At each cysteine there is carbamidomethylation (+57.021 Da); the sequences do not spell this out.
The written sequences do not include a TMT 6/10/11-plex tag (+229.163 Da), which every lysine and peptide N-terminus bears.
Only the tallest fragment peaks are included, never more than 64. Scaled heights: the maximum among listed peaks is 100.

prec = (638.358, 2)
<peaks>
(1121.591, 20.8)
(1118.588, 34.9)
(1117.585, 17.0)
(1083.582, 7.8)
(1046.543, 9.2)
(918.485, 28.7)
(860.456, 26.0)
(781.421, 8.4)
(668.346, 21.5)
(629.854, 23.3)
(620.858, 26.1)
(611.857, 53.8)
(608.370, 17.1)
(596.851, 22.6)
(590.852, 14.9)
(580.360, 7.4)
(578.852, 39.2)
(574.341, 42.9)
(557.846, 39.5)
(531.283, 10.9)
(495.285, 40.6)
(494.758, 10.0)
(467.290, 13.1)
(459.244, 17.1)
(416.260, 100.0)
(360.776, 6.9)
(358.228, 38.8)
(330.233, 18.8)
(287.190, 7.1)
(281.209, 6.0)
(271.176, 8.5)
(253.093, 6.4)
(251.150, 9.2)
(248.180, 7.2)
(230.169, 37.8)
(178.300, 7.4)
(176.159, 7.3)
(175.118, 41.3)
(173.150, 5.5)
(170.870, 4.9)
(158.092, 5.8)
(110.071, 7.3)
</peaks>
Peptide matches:
1. QHIHDGALR: high
Modifications: only the fixed ones; Calculated monoisotopic mass: 1274.7047 Da; From protein: Mannosyl-oligosaccharide glucosidase (Mogs, Q80UM7); Location: 158-166; Organism: Mus musculus; Measured neutral mass: 1274.701 Da; Order not fixed by the main ion series: none
Identified fragments: 416.260 is y4; 175.118 is y1; 495.285 is b2; 358.228 is b1; 230.169 is whole tag; 918.485 is y8; 860.456 is b5; 668.346 is y6; 330.233 is a1; 608.370 is b3; 459.244 is b6++; 467.290 is a2; 531.283 is y5; 494.758 is b7++; 251.150 is HI internal; 271.176 is y2-NH3; 781.421 is y7; 1083.582 is b8-H2O; 110.071 is imm. H; 253.093 is HD internal; 158.092 is y1-NH3

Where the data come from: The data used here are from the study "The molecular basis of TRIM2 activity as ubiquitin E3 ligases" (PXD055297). The study covers Homo sapiens and Mus musculus. Sample conditions: method: TMT isobaric labelling, high pH reversed-phase fractionation, nanoLC-MS/MS DDA; fraction: fraction 7. Digestion: trypsin. Fragment ions were generated by HCD.